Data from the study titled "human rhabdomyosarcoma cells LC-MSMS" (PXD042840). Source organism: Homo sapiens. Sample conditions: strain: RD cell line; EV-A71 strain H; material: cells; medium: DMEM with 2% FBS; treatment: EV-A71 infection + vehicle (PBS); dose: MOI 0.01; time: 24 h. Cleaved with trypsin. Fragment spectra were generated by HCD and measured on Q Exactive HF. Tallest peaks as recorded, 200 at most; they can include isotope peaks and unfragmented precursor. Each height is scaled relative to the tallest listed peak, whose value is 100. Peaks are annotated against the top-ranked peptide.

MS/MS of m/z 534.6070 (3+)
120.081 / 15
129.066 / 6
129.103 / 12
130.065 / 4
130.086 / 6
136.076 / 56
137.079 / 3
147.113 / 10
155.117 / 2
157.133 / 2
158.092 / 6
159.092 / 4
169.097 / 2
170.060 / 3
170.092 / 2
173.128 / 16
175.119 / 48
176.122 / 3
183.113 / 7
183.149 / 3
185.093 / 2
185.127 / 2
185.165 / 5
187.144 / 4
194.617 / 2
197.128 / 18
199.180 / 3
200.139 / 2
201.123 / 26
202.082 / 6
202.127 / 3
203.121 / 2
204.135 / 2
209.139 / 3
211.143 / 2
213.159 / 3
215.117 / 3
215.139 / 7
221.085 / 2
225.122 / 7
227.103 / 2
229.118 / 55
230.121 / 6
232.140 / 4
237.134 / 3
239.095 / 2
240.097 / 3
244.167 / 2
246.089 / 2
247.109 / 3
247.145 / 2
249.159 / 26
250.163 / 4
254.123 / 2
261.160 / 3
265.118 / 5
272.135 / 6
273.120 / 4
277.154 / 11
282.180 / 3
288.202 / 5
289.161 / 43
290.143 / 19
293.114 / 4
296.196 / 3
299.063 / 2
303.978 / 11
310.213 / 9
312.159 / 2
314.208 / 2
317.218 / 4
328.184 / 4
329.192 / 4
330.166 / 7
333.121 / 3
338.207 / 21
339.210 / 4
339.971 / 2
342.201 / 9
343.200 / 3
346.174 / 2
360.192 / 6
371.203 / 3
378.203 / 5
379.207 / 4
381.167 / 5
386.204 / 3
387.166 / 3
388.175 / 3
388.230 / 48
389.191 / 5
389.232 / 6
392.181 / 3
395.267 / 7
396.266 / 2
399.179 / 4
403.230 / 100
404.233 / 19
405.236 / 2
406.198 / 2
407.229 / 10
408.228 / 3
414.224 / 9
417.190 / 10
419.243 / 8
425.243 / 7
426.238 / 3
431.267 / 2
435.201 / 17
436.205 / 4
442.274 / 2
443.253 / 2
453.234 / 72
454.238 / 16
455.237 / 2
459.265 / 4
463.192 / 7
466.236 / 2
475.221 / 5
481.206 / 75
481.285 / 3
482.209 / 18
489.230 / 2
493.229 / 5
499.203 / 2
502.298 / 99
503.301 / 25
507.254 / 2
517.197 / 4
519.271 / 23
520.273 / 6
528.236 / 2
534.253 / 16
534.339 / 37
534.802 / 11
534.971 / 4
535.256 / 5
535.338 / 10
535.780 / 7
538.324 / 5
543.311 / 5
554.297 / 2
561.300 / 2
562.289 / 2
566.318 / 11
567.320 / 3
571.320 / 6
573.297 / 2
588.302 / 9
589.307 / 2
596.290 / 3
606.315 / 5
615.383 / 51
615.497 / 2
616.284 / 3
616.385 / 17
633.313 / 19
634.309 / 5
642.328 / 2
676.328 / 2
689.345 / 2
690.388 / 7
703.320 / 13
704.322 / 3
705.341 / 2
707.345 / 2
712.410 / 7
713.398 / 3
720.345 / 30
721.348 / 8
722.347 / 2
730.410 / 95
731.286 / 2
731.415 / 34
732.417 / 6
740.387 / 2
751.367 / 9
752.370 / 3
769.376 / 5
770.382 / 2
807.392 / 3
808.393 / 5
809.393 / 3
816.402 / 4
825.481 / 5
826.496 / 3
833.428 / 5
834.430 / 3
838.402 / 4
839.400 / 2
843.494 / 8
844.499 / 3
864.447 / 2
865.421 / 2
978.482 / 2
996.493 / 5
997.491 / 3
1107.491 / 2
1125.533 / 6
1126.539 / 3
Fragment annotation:
- immonium Y, 136.076
- immonium Y iso1, 137.079
- y1-NH3, 158.092
- y1, 175.119
- y1 iso1, 176.122
- y4^2, 194.617
- y2-NH3, 215.117
- y2, 232.140
- a2, 249.159
- a2 iso1, 250.163
- y3-NH3, 272.135
- b2, 277.154
- y3, 289.161
- internal TVE, 330.166
- internal SNM, 333.121
- b3-H2O, 360.192
- y4-NH3, 371.203
- b3, 378.203
- y4, 388.230
- y4 iso1, 389.232
- internal VEY, 392.181
- internal EYL, 406.198
- internal YTVE, 493.229
- y5, 519.271
- y5 iso1, 520.273
- b5-H2O, 588.302
- b5-H2O iso1, 589.307
- b5, 606.315
- y6-NH3, 616.284
- y6, 633.313
- y7-NH3, 703.320
- y7-NH3 iso1, 704.322
- y7, 720.345
- y7 iso1, 721.348
- y7 iso2, 722.347
- b6-H2O, 751.367
- b6-H2O iso1, 752.370
- b6, 769.376
- b6 iso1, 770.382
- y8-NH3, 816.402
- y8, 833.428
- y8 iso1, 834.430
- b7-H2O, 864.447
- y9-H2O, 978.482
- y9, 996.493
- y9 iso1, 997.491
- y10, 1125.533
- y10 iso1, 1126.539
Match: LYTVEYLSNMVGGR
Match probability: 0.99
PTMs: none
Chemical formula: C71H112N18O22S
Mass error: +4.5 ppm
Share of listed intensity explained: 26%
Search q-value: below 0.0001
Measured neutral mass: 1600.799 Da